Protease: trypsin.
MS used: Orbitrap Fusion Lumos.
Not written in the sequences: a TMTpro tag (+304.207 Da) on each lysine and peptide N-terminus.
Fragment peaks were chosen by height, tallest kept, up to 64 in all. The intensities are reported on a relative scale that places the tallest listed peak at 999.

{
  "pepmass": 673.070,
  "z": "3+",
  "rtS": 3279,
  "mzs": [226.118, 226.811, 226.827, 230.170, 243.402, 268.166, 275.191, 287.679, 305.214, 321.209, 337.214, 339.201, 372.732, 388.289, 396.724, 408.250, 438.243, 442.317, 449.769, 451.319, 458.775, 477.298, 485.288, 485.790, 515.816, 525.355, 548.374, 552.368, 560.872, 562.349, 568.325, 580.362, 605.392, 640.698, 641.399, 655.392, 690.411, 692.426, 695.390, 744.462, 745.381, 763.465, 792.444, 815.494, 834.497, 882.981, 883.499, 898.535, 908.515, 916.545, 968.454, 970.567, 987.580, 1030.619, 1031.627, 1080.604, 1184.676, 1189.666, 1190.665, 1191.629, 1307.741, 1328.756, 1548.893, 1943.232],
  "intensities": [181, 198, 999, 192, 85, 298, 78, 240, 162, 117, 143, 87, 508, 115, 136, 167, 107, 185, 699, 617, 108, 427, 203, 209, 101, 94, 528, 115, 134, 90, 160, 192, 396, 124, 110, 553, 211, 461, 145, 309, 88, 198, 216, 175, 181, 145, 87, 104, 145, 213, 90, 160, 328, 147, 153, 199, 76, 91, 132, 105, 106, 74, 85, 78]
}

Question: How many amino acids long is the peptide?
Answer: Residues: 16.

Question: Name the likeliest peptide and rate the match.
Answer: {"TAPVAATAPVAASGPK": "99%"}

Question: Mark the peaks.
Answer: y1+ (451.319) | y2+ (548.374) | y3+ (605.392) | y4+ (692.426) | y5+ (763.465) | y6+ (834.497) | y8+ (1030.619) | y8++ (515.816) | b2+ (477.298) | b5+ (744.462) | b6+ (815.494) | b7+ (916.545) | b8+ (987.580) | y7-NH3++ (458.775) | y10-H2O+ (1184.676) | b7-H2O+ (898.535) | b15-H2O+ (1548.893) | int. APV (268.166) | int. APVA (339.201) | whole tag (305.214) | y8+ M+1 (1031.627)

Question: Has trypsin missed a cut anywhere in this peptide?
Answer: None.

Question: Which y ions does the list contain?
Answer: y1, y2, y3, y4, y5, y6 and y8.

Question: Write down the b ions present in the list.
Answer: b2, b5, b6, b7 and b8.